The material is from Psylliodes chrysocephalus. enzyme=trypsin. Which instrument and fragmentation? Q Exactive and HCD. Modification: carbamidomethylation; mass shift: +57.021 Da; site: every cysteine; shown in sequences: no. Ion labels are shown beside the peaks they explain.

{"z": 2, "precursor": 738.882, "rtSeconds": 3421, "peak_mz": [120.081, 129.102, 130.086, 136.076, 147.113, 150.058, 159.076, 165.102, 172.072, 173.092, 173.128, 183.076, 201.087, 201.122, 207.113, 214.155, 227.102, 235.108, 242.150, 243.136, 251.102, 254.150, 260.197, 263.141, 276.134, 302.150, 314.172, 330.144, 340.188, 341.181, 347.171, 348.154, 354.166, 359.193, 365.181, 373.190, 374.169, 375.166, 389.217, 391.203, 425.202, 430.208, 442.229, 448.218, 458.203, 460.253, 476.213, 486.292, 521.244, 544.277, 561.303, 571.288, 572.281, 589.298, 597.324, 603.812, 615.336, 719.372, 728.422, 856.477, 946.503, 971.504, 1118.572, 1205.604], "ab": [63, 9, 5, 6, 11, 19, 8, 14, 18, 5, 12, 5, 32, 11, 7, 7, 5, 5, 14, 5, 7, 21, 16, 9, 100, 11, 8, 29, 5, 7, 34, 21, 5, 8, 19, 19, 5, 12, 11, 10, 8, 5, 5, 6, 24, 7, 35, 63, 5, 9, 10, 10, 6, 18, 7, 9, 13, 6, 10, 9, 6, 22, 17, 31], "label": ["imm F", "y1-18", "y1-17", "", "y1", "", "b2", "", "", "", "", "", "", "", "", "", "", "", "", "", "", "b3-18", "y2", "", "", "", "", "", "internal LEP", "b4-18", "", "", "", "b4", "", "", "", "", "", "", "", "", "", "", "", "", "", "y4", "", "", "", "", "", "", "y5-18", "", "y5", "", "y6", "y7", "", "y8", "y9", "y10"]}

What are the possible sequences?
1) ASISFDQLEPELK 0.99

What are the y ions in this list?
y1, y2, y4, y5, y6, y7, y8, y9 and y10.

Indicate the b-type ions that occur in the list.
b2 and b4.

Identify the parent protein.
Sidoreflexin (PSYICH_LOCUS658, A0A9P0CI27), residues 293 to 305.

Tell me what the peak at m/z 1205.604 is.
The peak at m/z 1205.604 is the ion y10, which here means the last 10 residues (SFDQLEPELK), charge 1+.